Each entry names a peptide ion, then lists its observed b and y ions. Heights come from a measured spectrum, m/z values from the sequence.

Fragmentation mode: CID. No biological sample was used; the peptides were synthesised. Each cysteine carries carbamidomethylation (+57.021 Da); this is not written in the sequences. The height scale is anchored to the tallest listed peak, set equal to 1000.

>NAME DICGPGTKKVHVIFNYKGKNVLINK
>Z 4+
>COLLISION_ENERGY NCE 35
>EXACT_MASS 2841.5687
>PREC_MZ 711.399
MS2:
- (229.118 | 17) (b2+)
- (244.166 | 19) (y4++)
- (261.156 | 28) (y2+)
- (295.855 | 13) (y8+++)
- (319.832 | 3) (b9+++)
- (352.855 | 8) (b10+++)
- (389.149 | 45) (b3+)
- (392.908 | 2) (y10+++)
- (398.541 | 6) (b11+++)
- (415.197 | 9) (b8++)
- (430.922 | 4) (y11+++)
- (431.564 | 4) (b12+++)
- (443.279 | 33) (y8++)
- (446.170 | 20) (b4+)
- (469.259 | 44) (b13+++)
- (479.245 | 6) (b9++)
- (487.324 | 50) (y4+)
- (507.327 | 18) (y9++)
- (517.640 | 32) (y13+++)
- (518.282 | 8) (b14+++)
- (528.779 | 27) (b10++)
- (543.223 | 3) (b5+)
- (550.663 | 27) (y14+++)
- (556.296 | 14) (b15+++)
- (586.392 | 42) (y5+)
- (588.859 | 48) (y10++)
- (596.349 | 165) (y15+++)
- (597.308 | 258) (b11++)
- (600.245 | 47) (b6+)
- (610.650 | 15) (b16+++)
- (629.372 | 107) (y16+++)
- (645.880 | 40) (y11++)
- (646.843 | 324) (b12++)
- (672.070 | 44) (y17+++)
- (672.356 | 44) (b18+++)
- (700.435 | 186) (y6+)
- (701.292 | 63) (b7+)
- (703.385 | 174) (b13++)
- (719.414 | 18) (y12++)
- (748.451 | 89) (y19+++)
- (753.069 | 46) (b20+++)
- (767.458 | 84) (y20+++)
- (775.956 | 273) (y13++)
- (776.919 | 124) (b14++)
- (786.091 | 159) (b21+++)
- (799.809 | 309) (y21+++)
- (823.786 | 185) (b22+++)
- (825.490 | 120) (y14++)
- (828.530 | 132) (y7+)
- (829.387 | 65) (b8+)
- (833.940 | 89) (b15++)
- (861.481 | 244) (b23+++)
- (872.160 | 1000) (y23+++)
- (885.552 | 257) (y8+)
- (894.020 | 105) (y15++)
- (909.855 | 28) (y24+++)
- (915.472 | 114) (b16++)
- (943.554 | 38) (y16++)
- (957.482 | 44) (b9+)
- (979.519 | 87) (b17++)
- (1007.602 | 60) (y17++)
- (1008.030 | 60) (b18++)
- (1013.647 | 38) (y9+)
- (1056.551 | 49) (b10+)
- (1071.649 | 24) (y18++)
- (1072.078 | 24) (b19++)
- (1176.710 | 16) (y10+)
- (1178.633 | 62) (b21++)
- (1227.721 | 7) (y22++)
- (1235.175 | 7) (b22++)
- (1290.753 | 16) (y11+)
- (1291.717 | 26) (b23++)
- (1292.678 | 15) (b12+)
- (1348.739 | 3) (b24++)
- (1405.762 | 2) (b13+)

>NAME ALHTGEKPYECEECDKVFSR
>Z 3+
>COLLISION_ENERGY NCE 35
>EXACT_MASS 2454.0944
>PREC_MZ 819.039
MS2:
- (262.151 | 16) (y2+)
- (305.153 | 468) (b6++)
- (318.695 | 31) (y5++)
- (322.187 | 196) (b3+)
- (369.201 | 100) (b7++)
- (376.208 | 64) (y6++)
- (409.219 | 141) (y3+)
- (423.235 | 164) (b4+)
- (456.224 | 177) (y7++)
- (480.257 | 75) (b5+)
- (499.259 | 124) (b9++)
- (508.288 | 349) (y4+)
- (520.745 | 199) (y8++)
- (585.266 | 109) (y9++)
- (609.299 | 199) (b6+)
- (636.383 | 465) (y5+)
- (665.282 | 308) (y10++)
- (708.317 | 183) (b12++)
- (737.394 | 502) (b7+)
- (811.335 | 408) (y12++)
- (834.447 | 91) (b8+)
- (859.861 | 632) (y13++)
- (910.367 | 168) (b15++)
- (911.440 | 285) (y7+)
- (923.909 | 308) (y14++)
- (974.414 | 183) (b16++)
- (988.430 | 222) (y15++)
- (997.510 | 127) (b9+)
- (1016.941 | 806) (y16++)
- (1023.948 | 209) (b17++)
- (1040.483 | 270) (y8+)
- (1067.464 | 1000) (y17++)
- (1097.483 | 67) (b18++)
- (1126.553 | 152) (b10+)
- (1140.999 | 51) (b19++)
- (1169.526 | 139) (y9+)
- (1192.536 | 66) (y19++)
- (1286.583 | 40) (b11+)
- (1329.556 | 47) (y10+)
- (1458.599 | 166) (y11+)
- (1544.669 | 63) (b13+)
- (1621.662 | 13) (y12+)
- (1718.715 | 34) (y13+)

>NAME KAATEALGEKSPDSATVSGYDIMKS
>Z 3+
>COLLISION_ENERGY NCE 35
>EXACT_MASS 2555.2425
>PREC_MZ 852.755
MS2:
- (251.137 | 5) (b5++)
- (271.176 | 17) (b3+)
- (297.152 | 5) (y5++)
- (343.198 | 16) (b7++)
- (365.185 | 75) (y3+)
- (372.224 | 44) (b4+)
- (407.194 | 13) (y7++)
- (436.230 | 20) (b9++)
- (478.269 | 105) (y4+)
- (500.244 | 65) (y9++)
- (500.277 | 65) (b10++)
- (501.267 | 106) (b5+)
- (543.793 | 143) (b11++)
- (572.304 | 85) (b6+)
- (586.287 | 110) (y11++)
- (592.320 | 75) (b12++)
- (593.296 | 101) (y5+)
- (649.833 | 443) (b13++)
- (685.388 | 329) (b7+)
- (687.316 | 174) (y13++)
- (693.349 | 115) (b14++)
- (728.868 | 196) (b15++)
- (735.843 | 346) (y14++)
- (742.409 | 139) (b8+)
- (756.360 | 136) (y6+)
- (779.359 | 386) (y15++)
- (779.391 | 386) (b16++)
- (813.381 | 381) (y7+)
- (828.926 | 614) (b17++)
- (843.406 | 570) (y16++)
- (871.452 | 318) (b9+)
- (872.442 | 253) (b18++)
- (900.413 | 705) (y8+)
- (907.927 | 45) (y17++)
- (936.438 | 256) (y18++)
- (982.484 | 170) (b20++)
- (992.980 | 232) (y19++)
- (999.482 | 440) (y9+)
- (999.547 | 440) (b10+)
- (1028.499 | 143) (y20++)
- (1039.997 | 641) (b21++)
- (1086.579 | 155) (b11+)
- (1093.020 | 45) (y21++)
- (1096.540 | 575) (b22++)
- (1100.529 | 299) (y10+)
- (1143.544 | 165) (y22++)
- (1162.060 | 1000) (b23++)
- (1171.566 | 111) (y11+)
- (1179.062 | 313) (y23++)
- (1183.632 | 14) (b12+)
- (1214.581 | 499) (y24++)
- (1258.598 | 228) (y12+)
- (1298.659 | 52) (b13+)
- (1373.625 | 30) (y13+)
- (1385.691 | 15) (b14+)
- (1456.728 | 22) (b15+)
- (1470.678 | 115) (y14+)
- (1557.710 | 50) (y15+)
- (1557.776 | 50) (b16+)
- (1656.844 | 20) (b17+)
- (1685.805 | 5) (y16+)
- (1871.869 | 2) (y18+)

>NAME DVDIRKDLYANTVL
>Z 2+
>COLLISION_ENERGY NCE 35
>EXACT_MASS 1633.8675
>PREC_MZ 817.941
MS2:
- (231.170 | 6) (y2+)
- (330.130 | 272) (b3+)
- (332.218 | 13) (y3+)
- (421.722 | 10) (b7++)
- (443.214 | 83) (b4+)
- (446.261 | 31) (y4+)
- (478.264 | 34) (b8++)
- (517.298 | 51) (y5+)
- (559.796 | 91) (b9++)
- (595.314 | 202) (b10++)
- (596.838 | 64) (y10++)
- (599.315 | 325) (b5+)
- (652.336 | 523) (b11++)
- (653.380 | 784) (y11++)
- (680.361 | 214) (y6+)
- (702.859 | 326) (b12++)
- (710.893 | 200) (y12++)
- (727.410 | 282) (b6+)
- (752.394 | 1000) (b13++)
- (760.428 | 833) (y13++)
- (793.445 | 70) (y7+)
- (842.437 | 614) (b7+)
- (908.472 | 9) (y8+)
- (955.521 | 657) (b8+)
- (1036.567 | 97) (y9+)
- (1118.584 | 865) (b9+)
- (1189.621 | 628) (b10+)
- (1192.668 | 79) (y10+)
- (1303.664 | 204) (b11+)
- (1305.753 | 45) (y11+)
- (1404.712 | 26) (b12+)
- (1420.779 | 23) (y12+)
- (1503.780 | 3) (b13+)
- (1519.848 | 1) (y13+)

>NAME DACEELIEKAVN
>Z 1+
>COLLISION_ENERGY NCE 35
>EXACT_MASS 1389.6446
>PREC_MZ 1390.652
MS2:
- (431.261 | 24) (y4+)
- (476.145 | 7) (b4+)
- (560.304 | 53) (y5+)
- (605.187 | 44) (b5+)
- (673.388 | 50) (y6+)
- (718.271 | 244) (b6+)
- (786.472 | 44) (y7+)
- (831.355 | 281) (b7+)
- (915.515 | 34) (y8+)
- (960.398 | 270) (b8+)
- (1044.557 | 28) (y9+)
- (1088.493 | 69) (b9+)
- (1159.530 | 738) (b10+)
- (1204.588 | 19) (y10+)
- (1258.598 | 1000) (b11+)
- (1275.625 | 91) (y11+)

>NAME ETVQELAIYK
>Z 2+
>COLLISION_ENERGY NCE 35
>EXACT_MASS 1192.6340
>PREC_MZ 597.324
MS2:
- (231.098 | 32) (b2+)
- (310.176 | 1000) (y2+)
- (330.166 | 21) (b3+)
- (423.260 | 689) (y3+)
- (432.745 | 337) (y7++)
- (458.225 | 43) (b4+)
- (482.279 | 323) (y8++)
- (494.297 | 861) (y4+)
- (532.803 | 58) (y9++)
- (587.267 | 53) (b5+)
- (607.381 | 584) (y5+)
- (700.351 | 58) (b6+)
- (736.424 | 767) (y6+)
- (771.388 | 74) (b7+)
- (864.483 | 427) (y7+)
- (884.472 | 109) (b8+)
- (963.551 | 184) (y8+)
- (1047.536 | 81) (b9+)
- (1064.599 | 10) (y9+)

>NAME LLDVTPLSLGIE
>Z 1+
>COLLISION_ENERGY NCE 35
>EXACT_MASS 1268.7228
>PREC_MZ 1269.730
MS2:
- (431.250 | 9) (y4+)
- (441.271 | 3) (b4+)
- (518.282 | 26) (y5+)
- (542.318 | 21) (b5+)
- (631.366 | 9) (y6+)
- (639.371 | 34) (b6+)
- (728.419 | 1000) (y7+)
- (752.455 | 110) (b7+)
- (829.467 | 257) (y8+)
- (839.487 | 109) (b8+)
- (928.535 | 33) (y9+)
- (952.571 | 284) (b9+)
- (1009.593 | 173) (b10+)
- (1043.562 | 42) (y10+)
- (1122.677 | 546) (b11+)
- (1156.646 | 4) (y11+)

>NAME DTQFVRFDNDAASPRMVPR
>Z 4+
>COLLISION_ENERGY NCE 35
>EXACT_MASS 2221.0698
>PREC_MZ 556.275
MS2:
- (175.119 | 10) (y1+)
- (186.124 | 3) (y3++)
- (217.082 | 275) (b2+)
- (220.132 | 5) (y5+++)
- (251.644 | 1) (y4++)
- (272.172 | 21) (y2+)
- (281.494 | 20) (y7+++)
- (305.173 | 1) (y8+++)
- (345.140 | 195) (b3+)
- (367.194 | 14) (y10+++)
- (371.240 | 16) (y3+)
- (374.193 | 141) (b6++)
- (378.221 | 31) (y6++)
- (405.208 | 63) (y11+++)
- (421.737 | 115) (y7++)
- (443.551 | 36) (y12+++)
- (447.727 | 36) (b7++)
- (492.574 | 1000) (y13+++)
- (492.774 | 1000) (y9++)
- (505.241 | 196) (b8++)
- (550.287 | 17) (y10++)
- (562.262 | 58) (b9++)
- (574.273 | 87) (b15+++)
- (591.277 | 232) (b5+)
- (607.309 | 493) (y11++)
- (617.953 | 7) (b16+++)
- (619.775 | 204) (b10++)
- (655.294 | 60) (b11++)
- (683.327 | 23) (b18+++)
- (690.813 | 52) (b12++)
- (734.329 | 17) (b13++)
- (738.357 | 572) (y13++)
- (747.378 | 115) (b6+)
- (755.435 | 11) (y6+)
- (782.855 | 4) (b14++)
- (816.407 | 5) (y14++)
- (842.466 | 5) (y7+)
- (894.447 | 57) (b7+)
- (913.504 | 2) (y8+)
- (926.426 | 6) (b16++)
- (984.541 | 1) (y9+)
- (1009.474 | 23) (b8+)
- (1024.486 | 4) (b18++)
- (1054.029 | 1) (y18++)
- (1099.568 | 1) (y10+)
- (1123.517 | 1) (b9+)
- (1213.611 | 1) (y11+)
- (1238.544 | 1) (b10+)

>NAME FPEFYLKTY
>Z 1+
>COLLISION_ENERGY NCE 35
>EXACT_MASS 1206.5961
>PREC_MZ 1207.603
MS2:
- (374.171 | 97) (b3+)
- (411.224 | 36) (y3+)
- (521.239 | 49) (b4+)
- (524.308 | 34) (y4+)
- (684.303 | 236) (b5+)
- (687.371 | 62) (y5+)
- (797.387 | 769) (b6+)
- (834.440 | 157) (y6+)
- (925.482 | 1000) (b7+)
- (963.482 | 61) (y7+)
- (1026.530 | 739) (b8+)
- (1060.535 | 31) (y8+)

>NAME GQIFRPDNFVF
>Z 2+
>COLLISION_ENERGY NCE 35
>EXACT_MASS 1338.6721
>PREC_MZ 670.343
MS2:
- (186.087 | 1) (b2+)
- (265.155 | 22) (y2+)
- (299.171 | 11) (b3+)
- (350.200 | 1) (b6++)
- (412.223 | 4) (y3+)
- (446.240 | 10) (b4+)
- (447.727 | 2) (y7++)
- (464.735 | 4) (b8++)
- (521.261 | 5) (y8++)
- (526.266 | 2) (y4+)
- (538.270 | 144) (b9++)
- (577.803 | 5) (y9++)
- (587.804 | 1000) (b10++)
- (602.341 | 66) (b5+)
- (641.293 | 2) (y5+)
- (699.394 | 2) (b6+)
- (738.346 | 48) (y6+)
- (814.421 | 9) (b7+)
- (894.447 | 26) (y7+)
- (928.464 | 19) (b8+)
- (1041.515 | 29) (y8+)
- (1075.532 | 72) (b9+)
- (1154.599 | 16) (y9+)
- (1174.600 | 27) (b10+)

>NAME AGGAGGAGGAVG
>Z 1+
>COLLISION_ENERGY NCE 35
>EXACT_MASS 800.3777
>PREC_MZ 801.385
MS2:
- (257.124 | 7) (b4+)
- (303.166 | 16) (y4+)
- (314.146 | 20) (b5+)
- (371.167 | 32) (b6+)
- (431.225 | 6) (y6+)
- (442.204 | 109) (b7+)
- (488.246 | 28) (y7+)
- (499.226 | 12) (b8+)
- (545.268 | 118) (y8+)
- (556.247 | 53) (b9+)
- (616.305 | 17) (y9+)
- (627.284 | 214) (b10+)
- (673.326 | 65) (y10+)
- (726.353 | 1000) (b11+)
- (730.348 | 8) (y11+)